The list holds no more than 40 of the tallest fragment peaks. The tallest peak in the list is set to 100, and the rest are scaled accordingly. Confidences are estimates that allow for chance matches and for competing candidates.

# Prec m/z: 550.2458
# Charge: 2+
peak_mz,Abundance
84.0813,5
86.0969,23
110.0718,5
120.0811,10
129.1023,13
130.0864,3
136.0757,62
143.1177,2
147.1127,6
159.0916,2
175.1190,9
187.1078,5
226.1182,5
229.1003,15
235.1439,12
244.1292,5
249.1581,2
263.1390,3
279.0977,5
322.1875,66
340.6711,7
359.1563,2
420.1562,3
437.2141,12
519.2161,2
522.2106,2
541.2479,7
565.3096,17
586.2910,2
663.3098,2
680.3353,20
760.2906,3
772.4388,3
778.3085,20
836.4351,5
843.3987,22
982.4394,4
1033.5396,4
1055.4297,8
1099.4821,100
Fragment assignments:
175.1190 → y1
322.1875 → y2
437.2141 → y3
565.3096 → y4
680.3353 → y5
340.6711 → y5++
843.3987 → y6
420.1562 → b3
778.3085 → b6
663.3098 → y5-NH3
760.2906 → b6-H2O
229.1003 → a2
1099.4821 → prec
244.1292 → internal DK
279.0977 → internal YD
359.1563 → internal DKD
84.0813 → imm K-NH3
86.0969 → imm L/I
120.0811 → imm F
136.0757 → imm Y
Peptide: C[+39.9949]LYDKDFR - 75%; else anything else - 25%

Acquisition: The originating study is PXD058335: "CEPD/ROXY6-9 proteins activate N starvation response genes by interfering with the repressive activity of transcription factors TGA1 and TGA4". The sample was prepared from Arabidopsis thaliana. Recorded for this sample: strain: Col-0; material: root; treatment: biotin 150 µM, 1 h; extract: streptavidin pull-down of biotinylated proteins. The protein sample was treated with trypsin for digestion. The peptides were measured on Q Exactive HF. These are deconvoluted peaks, so an ion of higher charge, the precursor included, can appear at its 1+ m/z.